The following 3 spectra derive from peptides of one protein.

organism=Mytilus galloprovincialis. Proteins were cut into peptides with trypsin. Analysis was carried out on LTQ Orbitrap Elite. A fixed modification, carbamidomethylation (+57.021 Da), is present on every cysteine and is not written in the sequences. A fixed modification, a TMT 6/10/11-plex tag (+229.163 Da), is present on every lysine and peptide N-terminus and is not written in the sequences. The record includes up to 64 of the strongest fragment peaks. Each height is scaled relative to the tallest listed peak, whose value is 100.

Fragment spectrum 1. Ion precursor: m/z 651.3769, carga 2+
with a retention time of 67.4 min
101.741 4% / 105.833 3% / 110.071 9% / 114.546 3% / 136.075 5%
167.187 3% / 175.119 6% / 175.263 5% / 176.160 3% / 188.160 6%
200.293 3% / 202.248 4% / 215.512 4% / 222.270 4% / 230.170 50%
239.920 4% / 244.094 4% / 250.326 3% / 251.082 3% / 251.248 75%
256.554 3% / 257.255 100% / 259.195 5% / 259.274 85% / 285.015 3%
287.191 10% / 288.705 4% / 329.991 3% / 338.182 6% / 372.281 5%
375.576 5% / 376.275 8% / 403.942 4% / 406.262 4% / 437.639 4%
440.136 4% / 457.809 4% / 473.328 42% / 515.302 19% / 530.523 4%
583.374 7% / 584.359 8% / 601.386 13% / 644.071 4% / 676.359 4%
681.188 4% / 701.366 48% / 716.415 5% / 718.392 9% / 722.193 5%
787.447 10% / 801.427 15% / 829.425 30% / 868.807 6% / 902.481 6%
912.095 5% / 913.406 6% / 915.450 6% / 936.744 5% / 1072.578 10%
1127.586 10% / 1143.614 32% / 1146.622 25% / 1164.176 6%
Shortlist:
* GIDADQPK (0.99)
Peak annotations: [(230.170, "intact tag"), (259.195, "a1"), (287.191, "b1"), (372.281, "a2"), (376.275, "y1"), (473.328, "y2"), (515.302, "b3"), (583.374, "y3-H2O"), (584.359, "y3-NH3"), (601.386, "y3"), (701.366, "b5"), (716.415, "y4"), (787.447, "y5"), (801.427, "a6"), (829.425, "b6"), (902.481, "y6")]

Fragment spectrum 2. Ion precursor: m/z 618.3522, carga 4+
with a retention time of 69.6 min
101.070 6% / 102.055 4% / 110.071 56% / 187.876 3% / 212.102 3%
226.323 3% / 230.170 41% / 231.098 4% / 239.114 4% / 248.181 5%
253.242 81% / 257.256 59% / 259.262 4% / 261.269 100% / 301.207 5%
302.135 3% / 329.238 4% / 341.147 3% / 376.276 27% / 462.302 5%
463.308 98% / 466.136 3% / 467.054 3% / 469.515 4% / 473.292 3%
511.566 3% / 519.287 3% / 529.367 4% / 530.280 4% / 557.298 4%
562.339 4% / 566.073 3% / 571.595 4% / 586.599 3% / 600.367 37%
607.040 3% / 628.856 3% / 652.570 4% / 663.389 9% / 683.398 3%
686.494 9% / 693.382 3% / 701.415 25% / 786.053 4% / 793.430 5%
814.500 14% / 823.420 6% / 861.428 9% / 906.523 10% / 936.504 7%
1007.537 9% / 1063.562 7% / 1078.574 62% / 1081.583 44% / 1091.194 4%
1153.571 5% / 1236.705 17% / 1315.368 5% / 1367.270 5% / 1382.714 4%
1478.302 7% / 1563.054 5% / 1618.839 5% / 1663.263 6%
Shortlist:
* VKPDNNTQTEALTHSK (0.99)
Peak annotations: [(101.070, "immonium Q"), (102.055, "immonium E"), (110.071, "immonium H"), (230.170, "intact tag"), (302.135, "internal TEA"), (329.238, "b1"), (376.276, "y1"), (463.308, "y2"), (600.367, "y3"), (683.398, "y4-H2O"), (686.494, "b2"), (701.415, "y4"), (793.430, "b10++"), (814.500, "y5")]

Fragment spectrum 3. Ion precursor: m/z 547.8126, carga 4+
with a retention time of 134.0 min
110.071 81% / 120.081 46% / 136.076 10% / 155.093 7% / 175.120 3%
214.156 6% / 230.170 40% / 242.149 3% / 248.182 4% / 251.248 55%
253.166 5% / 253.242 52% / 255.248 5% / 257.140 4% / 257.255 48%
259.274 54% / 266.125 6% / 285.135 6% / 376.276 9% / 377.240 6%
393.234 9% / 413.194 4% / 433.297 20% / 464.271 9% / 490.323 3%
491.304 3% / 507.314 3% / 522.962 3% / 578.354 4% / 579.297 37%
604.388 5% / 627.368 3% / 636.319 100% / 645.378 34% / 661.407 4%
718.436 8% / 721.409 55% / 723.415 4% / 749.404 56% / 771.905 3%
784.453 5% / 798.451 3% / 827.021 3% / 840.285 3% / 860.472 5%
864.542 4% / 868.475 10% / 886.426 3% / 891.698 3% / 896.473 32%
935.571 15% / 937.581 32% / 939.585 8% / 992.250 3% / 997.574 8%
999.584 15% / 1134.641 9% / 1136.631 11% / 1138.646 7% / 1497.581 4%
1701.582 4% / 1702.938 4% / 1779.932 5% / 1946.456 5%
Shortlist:
* YADGLFHQILRPDGK (0.99)
Peak annotations: [(110.071, "immonium H"), (120.081, "immonium F"), (136.076, "immonium Y"), (214.156, "internal QI-CO"), (230.170, "intact tag"), (242.149, "internal QI"), (257.140, "internal FH-CO"), (266.125, "internal HQ"), (285.135, "internal FH"), (376.276, "y1"), (393.234, "b1"), (413.194, "internal FHQ"), (433.297, "y2"), (464.271, "b2"), (578.354, "y8++"), (579.297, "b3"), (627.368, "y4-H2O"), (636.319, "b4"), (645.378, "y4"), (721.409, "a5"), (749.404, "b5"), (784.453, "y5-NH3"), (868.475, "a6"), (896.473, "b6")]

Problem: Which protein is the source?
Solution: VWFA domain-containing protein (MGAL_10B018349, A0A8B6BZC7).

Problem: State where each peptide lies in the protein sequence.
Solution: YADGLFHQILRPDGK (115-129), VKPDNNTQTEALTHSK (461-476), GIDADQPK (697-704).

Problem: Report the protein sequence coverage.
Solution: 39/1205 residues (3%).